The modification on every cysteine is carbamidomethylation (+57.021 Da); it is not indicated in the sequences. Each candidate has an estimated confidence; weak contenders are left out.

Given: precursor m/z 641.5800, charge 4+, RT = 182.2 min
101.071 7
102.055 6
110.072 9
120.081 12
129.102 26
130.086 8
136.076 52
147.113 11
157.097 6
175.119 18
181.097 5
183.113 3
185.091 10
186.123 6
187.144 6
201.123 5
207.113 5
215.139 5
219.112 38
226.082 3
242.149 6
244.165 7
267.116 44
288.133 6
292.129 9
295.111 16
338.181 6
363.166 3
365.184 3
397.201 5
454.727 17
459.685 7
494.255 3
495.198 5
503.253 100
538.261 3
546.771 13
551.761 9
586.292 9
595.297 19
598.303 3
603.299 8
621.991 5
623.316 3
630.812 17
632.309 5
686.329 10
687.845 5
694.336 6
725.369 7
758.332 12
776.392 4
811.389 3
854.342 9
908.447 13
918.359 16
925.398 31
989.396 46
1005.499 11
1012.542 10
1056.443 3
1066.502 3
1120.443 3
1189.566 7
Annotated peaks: 175.12 is y1, 603.30 is y5, 811.39 is y7, 908.45 is y8, 454.73 is y8++, 1005.50 is y9, 503.25 is y9++, 546.77 is y10++, 595.30 is y11++, 397.20 is y11+++, 630.81 is y12++, 186.12 is b2, 1012.54 is b10, 538.26 is y10-NH3++, 586.29 is y11-H2O++, 686.33 is y13-NH3++, 157.10 is PS-CO internal, 183.11 is LS-H2O internal, 185.09 is PS internal, 201.12 is LS internal, 242.15 is IQ internal, 292.13 is YQ internal, 363.17 is AYQ internal, 101.07 is immonium Q, 102.06 is immonium E, 110.07 is immonium H, 120.08 is immonium F, 136.08 is immonium Y
Interpretation: GKIQGQELSAYQAPSPPAHSGFHR - 0.90
PTMs: none | Chemical formula: C113H171N35O34 | Theoretical neutral mass: 2562.2728 Da | Error: +7.1 ppm | Matched intensity: 51% | Bond coverage: 10 of 23 | From protein: Phosphatidylethanolamine-binding protein 4 (PEBP4, Q96S96) | Position in protein: 126-149 | Measured neutral mass: 2562.291 Da

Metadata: This one is from Homo sapiens. Experimental condition: material: ejaculated spermatozoa. The sample was digested using trypsin. Peptides were fragmented with HCD.